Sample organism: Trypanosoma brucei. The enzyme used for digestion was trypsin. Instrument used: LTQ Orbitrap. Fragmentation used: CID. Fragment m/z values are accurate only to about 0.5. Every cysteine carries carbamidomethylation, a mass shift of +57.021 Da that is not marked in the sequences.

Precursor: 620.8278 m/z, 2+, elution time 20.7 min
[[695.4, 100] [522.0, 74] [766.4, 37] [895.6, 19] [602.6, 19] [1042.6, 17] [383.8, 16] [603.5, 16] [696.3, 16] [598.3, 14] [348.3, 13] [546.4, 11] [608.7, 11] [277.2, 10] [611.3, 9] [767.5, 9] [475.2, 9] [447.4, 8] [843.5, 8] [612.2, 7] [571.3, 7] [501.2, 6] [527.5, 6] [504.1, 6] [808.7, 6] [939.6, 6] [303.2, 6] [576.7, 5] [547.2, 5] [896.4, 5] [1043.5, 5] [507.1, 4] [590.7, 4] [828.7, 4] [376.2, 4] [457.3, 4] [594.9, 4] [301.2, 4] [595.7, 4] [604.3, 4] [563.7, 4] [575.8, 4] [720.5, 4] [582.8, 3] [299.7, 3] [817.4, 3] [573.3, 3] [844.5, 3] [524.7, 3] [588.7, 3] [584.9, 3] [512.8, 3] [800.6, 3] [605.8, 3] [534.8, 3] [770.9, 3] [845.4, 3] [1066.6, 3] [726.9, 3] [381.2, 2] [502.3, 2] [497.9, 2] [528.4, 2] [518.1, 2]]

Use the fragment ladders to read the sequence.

A neutral mass of 1239.641 Da follows from the precursor at m/z 620.8278 with charge 2+.

y series, C-terminal residue first, counted from water plus a proton (19.018):
y2 303.2: +284.2 = tentatively F + H, or H + M(+15.99), or K/Q + R, order unknown
y 598.3: +295.1 = a gap (residues unknown)
y 695.4: +97.1 = P
y 766.4: +71.0 = A
y 895.6: +129.2 = E
y 1042.6: +147.0 = F
MH+ - last y ion: 198.0 = tentatively P + T, or V + V, order unknown

b series read N-terminus first; origin at a proton (1.007):
b 475.2: +474.2 = a gap (residues unknown)
b 546.4: +71.2 = A
b 1066.6: +520.2 = a gap (residues unknown)
Subtracting water and the last b ion from MH+: 156.0 = R

The complement of y 303.2 lies 128.1 from b 1066.6: K/Q

Together the steps give {198.0}FEAP{295.1}(K/Q)R, with each open stretch written as its mass.

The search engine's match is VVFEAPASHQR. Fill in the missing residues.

- VV: calculated 198.137, observed 198.0
- ASH: calculated 295.128, observed 295.1
Calculated mass 1239.636 Da; observed 1239.641 Da.

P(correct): 0.99
Annotated peaks: 303.2 [y2 +QR]; 598.3 [y5 +ASH]; 299.7 [y5^2]; 695.4 [y6 +P]; 348.3 [y6^2]; 766.4 [y7 +A]; 383.8 [y7^2]; 895.6 [y8 +E]; 1042.6 [y9 +F]; 522.0 [y9^2]; 571.3 [y10^2 +V]; 475.2 [b4]; 546.4 [b5 +A]; 1066.6 [b10]; 457.3 [b4-18]; 447.4 [a4]; 547.2 [b5 isotope]; 696.3 [y6 isotope]; 767.5 [y7 isotope]; 896.4 [y8 isotope]; 1043.5 [y9 isotope]